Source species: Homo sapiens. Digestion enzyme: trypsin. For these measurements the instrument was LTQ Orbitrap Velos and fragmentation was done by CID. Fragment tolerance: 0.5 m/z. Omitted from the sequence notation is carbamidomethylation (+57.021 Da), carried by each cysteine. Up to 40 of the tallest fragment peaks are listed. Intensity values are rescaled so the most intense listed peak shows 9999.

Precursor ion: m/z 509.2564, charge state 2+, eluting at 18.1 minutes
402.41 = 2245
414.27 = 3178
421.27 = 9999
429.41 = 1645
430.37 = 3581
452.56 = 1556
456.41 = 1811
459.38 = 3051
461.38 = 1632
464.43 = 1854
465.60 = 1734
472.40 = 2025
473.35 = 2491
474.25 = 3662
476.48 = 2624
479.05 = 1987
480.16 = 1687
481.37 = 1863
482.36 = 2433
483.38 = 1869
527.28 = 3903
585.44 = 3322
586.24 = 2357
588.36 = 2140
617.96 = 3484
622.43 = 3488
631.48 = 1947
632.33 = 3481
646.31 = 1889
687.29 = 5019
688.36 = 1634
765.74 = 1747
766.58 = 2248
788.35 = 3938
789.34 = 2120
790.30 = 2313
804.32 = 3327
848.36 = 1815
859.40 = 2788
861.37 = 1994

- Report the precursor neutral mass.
  1016.498 Da, the result of (m/z minus 1.00728) times 2.

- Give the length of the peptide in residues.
  The peptide has 9 residues.

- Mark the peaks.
  y3	414.27
y4	527.28
y5	687.29
y6	788.35
y7	859.40
y7 2+	430.37
y5 M+1	688.36
y6 M+1	789.34

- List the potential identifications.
  SAATCLQTR[+10.0083]
Assignment confidence: near certain

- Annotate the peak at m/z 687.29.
  The identity of the m/z 687.29 peak is y5: the last 5 residues (CLQTR), charge 1+.

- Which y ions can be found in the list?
  y3, y4, y5, y6 and y7.